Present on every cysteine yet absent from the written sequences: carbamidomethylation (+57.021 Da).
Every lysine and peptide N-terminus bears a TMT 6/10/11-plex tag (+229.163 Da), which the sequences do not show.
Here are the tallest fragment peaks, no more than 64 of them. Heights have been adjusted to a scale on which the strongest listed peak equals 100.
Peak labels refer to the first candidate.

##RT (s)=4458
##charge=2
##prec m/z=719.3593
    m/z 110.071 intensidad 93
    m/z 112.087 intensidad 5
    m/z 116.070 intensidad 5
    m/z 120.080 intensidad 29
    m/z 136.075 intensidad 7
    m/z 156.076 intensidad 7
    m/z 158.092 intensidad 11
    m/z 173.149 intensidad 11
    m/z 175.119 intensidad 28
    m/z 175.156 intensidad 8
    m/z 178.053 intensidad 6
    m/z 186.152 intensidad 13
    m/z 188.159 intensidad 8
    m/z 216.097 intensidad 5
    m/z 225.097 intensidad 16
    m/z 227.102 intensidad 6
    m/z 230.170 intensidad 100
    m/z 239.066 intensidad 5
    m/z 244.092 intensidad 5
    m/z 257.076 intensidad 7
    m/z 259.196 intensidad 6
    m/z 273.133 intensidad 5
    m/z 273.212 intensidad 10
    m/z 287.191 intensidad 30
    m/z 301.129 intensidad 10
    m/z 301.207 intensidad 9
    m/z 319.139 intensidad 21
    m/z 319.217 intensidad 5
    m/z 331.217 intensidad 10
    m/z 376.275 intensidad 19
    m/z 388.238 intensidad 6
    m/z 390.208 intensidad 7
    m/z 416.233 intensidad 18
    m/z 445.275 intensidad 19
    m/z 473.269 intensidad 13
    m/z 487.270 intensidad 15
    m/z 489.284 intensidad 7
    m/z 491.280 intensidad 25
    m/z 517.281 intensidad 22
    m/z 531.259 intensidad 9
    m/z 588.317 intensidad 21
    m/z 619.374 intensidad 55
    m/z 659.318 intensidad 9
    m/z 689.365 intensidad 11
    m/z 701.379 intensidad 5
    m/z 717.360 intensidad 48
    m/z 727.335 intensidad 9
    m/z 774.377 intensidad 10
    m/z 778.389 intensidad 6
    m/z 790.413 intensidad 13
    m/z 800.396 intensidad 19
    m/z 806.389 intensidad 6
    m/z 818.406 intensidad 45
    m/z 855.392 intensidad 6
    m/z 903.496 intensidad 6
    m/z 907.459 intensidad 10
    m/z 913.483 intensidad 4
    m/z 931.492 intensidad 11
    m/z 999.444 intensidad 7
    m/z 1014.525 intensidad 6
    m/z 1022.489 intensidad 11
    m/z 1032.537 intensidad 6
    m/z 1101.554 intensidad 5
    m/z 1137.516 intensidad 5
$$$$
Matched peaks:
175.12 y1
390.21 y3
907.46 y7
1022.49 y8
1137.52 y9
301.21 b1
416.23 b2
531.26 b3
659.32 b4
806.39 b5
158.09 y1-NH3
273.21 a1
388.24 a2
778.39 a5
112.09 imm. R-NH3
120.08 imm. F
230.17 whole tag
Hits:
* AN[Deamidated]DQFLESQR: near certain, 99%
PTMs: deamidation on N2
Monoisotopic mass: 1436.7099 Da
Error: -4.0 ppm
Matched intensity: 29%
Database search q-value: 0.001
Protein match: Rab GTPase-binding effector protein 1 (RABEP1, Q15276)
Residues: 283-292
Organism: Homo sapiens
Stretches of unproven order: L6-E7, S8-Q9

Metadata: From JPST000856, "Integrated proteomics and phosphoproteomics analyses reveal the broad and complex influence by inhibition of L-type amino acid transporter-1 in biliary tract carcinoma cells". Derived from Homo sapiens. Recorded for this sample: strain: KKU-055; material: biliary tract cancer cells; extract: whole proteome. Enzyme used for proteolysis: trypsin. Spectra were acquired on Q Exactive.